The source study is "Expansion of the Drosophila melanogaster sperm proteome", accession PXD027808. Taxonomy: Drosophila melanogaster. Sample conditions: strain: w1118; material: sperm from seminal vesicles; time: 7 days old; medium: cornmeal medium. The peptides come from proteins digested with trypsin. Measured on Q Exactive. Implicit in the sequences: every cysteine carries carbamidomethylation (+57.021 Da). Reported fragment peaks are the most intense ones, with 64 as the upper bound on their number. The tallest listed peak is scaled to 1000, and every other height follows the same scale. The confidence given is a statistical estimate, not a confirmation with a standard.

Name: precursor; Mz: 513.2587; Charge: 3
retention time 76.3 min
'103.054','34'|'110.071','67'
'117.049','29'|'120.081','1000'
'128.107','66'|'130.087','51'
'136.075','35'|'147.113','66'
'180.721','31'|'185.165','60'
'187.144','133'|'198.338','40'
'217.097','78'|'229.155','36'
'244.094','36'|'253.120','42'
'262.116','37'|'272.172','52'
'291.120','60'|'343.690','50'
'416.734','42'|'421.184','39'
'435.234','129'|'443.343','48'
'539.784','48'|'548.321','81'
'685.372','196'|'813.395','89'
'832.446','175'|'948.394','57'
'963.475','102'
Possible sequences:
* FNEAIMFHLYPR (confidence 99%)
Error: -0.3 ppm; Bond coverage: 7 of 11; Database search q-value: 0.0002
What each peak is: 120.081 (Imm-F), 685.372 (y5), 832.446 (y6), 435.234 (y3), 963.475 (y7), 548.321 (y4), 110.071 (Imm-H), 272.172 (y2), 416.734 (y6^2), 262.116 (b2), 244.094 (internal-NE), 136.075 (Imm-Y)